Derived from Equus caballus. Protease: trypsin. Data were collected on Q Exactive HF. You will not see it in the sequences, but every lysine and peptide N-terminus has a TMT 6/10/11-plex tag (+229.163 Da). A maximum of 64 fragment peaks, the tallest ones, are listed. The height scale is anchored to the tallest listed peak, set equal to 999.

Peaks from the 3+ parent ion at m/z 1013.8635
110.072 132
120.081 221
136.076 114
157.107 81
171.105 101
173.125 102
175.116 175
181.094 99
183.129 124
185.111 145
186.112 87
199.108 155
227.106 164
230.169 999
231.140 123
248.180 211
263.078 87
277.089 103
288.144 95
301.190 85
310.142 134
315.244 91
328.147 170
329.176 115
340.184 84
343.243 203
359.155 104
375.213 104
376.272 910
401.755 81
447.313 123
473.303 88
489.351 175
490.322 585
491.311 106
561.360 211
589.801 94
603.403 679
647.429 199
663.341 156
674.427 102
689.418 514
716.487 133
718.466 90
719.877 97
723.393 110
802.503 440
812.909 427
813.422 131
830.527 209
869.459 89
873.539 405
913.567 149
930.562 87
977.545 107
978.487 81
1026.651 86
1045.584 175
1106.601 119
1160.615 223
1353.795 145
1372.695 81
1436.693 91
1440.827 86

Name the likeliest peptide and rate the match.
1. LFAQLAGDDM[+15.9949]EVSPTELM[+15.9949]NILNK: confident

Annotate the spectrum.
230.169 -> tag ion | 376.272 -> y(1) | 603.403 -> y(3) | 490.322 -> b(2) | 689.418 -> b(4) | 802.503 -> b(5) | 873.539 -> b(6) | 1160.615 -> b(9) | 120.081 -> imm F | 561.360 -> b(3) | 830.527 -> y(5) | 1045.584 -> b(8) | 199.108 -> int. PT | 913.567 -> y(6)-CH4SO | 1353.795 -> y(10)-CH4SO | 716.487 -> y(4) | 1436.693 -> b(11) | 930.562 -> b(7) | 1026.651 -> y(7)-CH4SO | 1440.827 -> y(11)-CH4SO | 1372.695 -> b(11)-CH4SO

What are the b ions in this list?
b2, b3, b4, b5, b6, b7, b8, b9 and b11.

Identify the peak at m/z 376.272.
The ion observed at m/z 376.272 is y(1). It represents the last residue (K), charge 1+.

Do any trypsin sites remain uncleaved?
None.

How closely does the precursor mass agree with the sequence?
The calculated m/z comes out at 1013.8643, for an error of -0.8 ppm.